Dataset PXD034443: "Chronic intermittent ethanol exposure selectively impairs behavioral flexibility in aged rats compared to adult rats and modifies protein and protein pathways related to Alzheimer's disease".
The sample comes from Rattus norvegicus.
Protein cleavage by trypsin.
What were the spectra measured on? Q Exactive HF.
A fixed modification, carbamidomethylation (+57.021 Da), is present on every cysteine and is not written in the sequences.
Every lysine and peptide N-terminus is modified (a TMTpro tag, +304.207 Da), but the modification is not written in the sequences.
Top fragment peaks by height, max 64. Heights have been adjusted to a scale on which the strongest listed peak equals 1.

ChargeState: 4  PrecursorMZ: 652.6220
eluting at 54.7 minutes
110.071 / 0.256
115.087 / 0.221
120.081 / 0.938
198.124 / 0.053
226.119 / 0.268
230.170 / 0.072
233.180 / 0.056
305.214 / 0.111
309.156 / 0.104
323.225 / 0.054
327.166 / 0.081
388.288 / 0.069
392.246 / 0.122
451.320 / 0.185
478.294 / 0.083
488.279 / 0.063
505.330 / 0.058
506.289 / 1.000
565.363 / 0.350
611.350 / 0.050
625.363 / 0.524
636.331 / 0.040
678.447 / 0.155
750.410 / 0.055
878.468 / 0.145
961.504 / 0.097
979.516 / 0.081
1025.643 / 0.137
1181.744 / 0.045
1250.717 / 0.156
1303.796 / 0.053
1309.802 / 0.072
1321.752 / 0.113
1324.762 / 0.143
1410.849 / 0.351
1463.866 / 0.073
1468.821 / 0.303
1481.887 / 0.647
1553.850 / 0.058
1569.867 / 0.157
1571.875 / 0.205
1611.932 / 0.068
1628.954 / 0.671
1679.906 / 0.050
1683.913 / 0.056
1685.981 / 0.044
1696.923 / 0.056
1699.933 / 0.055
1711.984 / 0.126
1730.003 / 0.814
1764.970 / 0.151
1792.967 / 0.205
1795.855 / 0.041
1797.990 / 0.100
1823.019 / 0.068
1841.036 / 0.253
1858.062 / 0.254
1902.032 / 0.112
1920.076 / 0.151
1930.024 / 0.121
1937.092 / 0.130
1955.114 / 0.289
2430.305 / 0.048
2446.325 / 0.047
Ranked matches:
  SNFPQTFATQRPLHINK, probability 99%
Error: +0.4 ppm
Share of listed intensity explained: 79%
Bond coverage: 15 of 16
Protein's organism: Rattus norvegicus
What each peak is:
- immonium H, 110.071
- immonium F, 120.081
- int. PQ-CO, 198.124
- int. PQ, 226.119
- tag ion, 305.214
- int. PQT-H2O, 309.156
- int. PQT, 327.166
- b1, 392.246
- y1, 451.320
- a2, 478.294
- b2-H2O, 488.279
- b2, 506.289
- y2, 565.363
- a3, 625.363
- b3-NH3, 636.331
- y3, 678.447
- b4, 750.410
- b5, 878.468
- b6-H2O, 961.504
- b6, 979.516
- y6, 1025.643
- y7, 1181.744
- y8, 1309.802
- y9, 1410.849
- y10-H2O, 1463.866
- y10, 1481.887
- y11-NH3, 1611.932
- y11, 1628.954
- y12-H2O, 1711.984
- y12, 1730.003
- a13, 1764.970
- b13, 1792.967
- y13-NH3, 1841.036
- y13, 1858.062
- a14, 1902.032
- b14, 1930.024
- y14-H2O, 1937.092
- y14, 1955.114